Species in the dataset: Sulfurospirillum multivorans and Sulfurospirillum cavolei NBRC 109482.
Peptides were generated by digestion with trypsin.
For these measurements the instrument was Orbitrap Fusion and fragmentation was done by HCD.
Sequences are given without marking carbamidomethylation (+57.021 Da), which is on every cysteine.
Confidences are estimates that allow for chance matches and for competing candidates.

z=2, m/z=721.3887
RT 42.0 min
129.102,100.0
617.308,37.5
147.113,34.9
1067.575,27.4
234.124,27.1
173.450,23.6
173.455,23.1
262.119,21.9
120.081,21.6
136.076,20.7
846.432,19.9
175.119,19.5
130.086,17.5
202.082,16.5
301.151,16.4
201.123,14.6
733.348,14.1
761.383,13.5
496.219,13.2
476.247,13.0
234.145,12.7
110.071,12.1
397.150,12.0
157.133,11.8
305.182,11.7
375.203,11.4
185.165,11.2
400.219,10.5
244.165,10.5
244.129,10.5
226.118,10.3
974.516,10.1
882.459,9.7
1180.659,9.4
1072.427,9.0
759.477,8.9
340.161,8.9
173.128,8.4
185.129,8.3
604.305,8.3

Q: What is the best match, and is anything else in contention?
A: NFLGKDYTVVASK
Est. probability: 99%

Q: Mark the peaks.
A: 147.113: y1+, 234.145: y2+, 305.182: y3+, 882.459: y8+, 1067.575: y10+, 1180.659: y11+, 262.119: b2+, 375.203: b3+, 129.102: y1-H2O+, 130.086: y1-NH3+, 234.124: a2+, 301.151: int GKD, 120.081: imm(F), 136.076: imm(Y)

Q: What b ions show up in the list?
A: b2 and b3.

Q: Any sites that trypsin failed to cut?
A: The peptide has 1, after K5.

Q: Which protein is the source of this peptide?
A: DNA topoisomerase 1 (top1, A0AA86AP95, Sulfurospirillum multivorans), residues 18 to 30.